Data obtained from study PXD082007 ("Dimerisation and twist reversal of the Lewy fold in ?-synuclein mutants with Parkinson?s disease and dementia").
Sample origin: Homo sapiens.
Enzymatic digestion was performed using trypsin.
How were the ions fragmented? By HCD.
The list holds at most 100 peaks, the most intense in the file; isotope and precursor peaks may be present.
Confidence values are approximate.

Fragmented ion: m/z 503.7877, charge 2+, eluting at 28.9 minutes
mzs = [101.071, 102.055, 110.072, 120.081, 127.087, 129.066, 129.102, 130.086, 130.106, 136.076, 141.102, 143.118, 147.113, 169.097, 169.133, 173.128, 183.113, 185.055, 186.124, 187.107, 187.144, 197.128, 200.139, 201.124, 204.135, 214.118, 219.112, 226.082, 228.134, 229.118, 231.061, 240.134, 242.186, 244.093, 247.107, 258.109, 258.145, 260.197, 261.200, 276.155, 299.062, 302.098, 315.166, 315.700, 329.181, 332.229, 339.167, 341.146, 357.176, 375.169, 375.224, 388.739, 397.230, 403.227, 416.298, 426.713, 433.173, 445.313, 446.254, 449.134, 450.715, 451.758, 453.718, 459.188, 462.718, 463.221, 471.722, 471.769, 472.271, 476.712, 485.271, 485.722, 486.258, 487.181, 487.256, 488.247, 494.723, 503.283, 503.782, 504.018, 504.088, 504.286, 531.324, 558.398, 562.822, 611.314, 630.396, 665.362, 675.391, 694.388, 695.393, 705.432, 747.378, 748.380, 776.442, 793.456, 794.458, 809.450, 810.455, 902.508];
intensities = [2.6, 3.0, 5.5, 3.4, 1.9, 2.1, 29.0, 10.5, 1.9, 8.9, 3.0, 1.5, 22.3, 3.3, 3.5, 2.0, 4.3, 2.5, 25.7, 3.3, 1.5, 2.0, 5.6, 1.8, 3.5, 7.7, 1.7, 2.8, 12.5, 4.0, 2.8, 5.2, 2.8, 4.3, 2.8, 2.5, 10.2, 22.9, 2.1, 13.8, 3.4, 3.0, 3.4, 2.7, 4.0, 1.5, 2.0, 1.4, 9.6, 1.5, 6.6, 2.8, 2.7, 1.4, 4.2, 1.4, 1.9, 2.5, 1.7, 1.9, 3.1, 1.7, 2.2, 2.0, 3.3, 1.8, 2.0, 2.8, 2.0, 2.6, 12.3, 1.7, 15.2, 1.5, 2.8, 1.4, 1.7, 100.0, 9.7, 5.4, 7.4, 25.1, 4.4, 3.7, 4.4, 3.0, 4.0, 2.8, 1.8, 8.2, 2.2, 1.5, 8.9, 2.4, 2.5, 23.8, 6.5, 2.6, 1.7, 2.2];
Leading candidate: NVVYRDLK
Estimated confidence: 0.99
Other contenders: none
Modifications: none | Monoisotopic mass: 1005.5607 Da | Mass error: +0.1 ppm | Bond coverage: 6 of 7 | Species: Homo sapiens | Observed mass: 1005.561 Da
Peak identities: 129.102 is y1-H2O | 130.086 is y1-NH3 | 130.106 is y1-H2O isotope | 136.076 is imm(Y) | 147.113 is y1 | 186.124 is a2 | 214.118 is b2 | 242.186 is y2-H2O | 260.197 is y2 | 261.200 is y2 isotope | 375.224 is y3 | 397.230 is y6 2+ | 531.324 is y4 | 694.388 is y5 | 695.393 is y5 isotope | 747.378 is b6 | 748.380 is b6 isotope | 793.456 is y6 | 794.458 is y6 isotope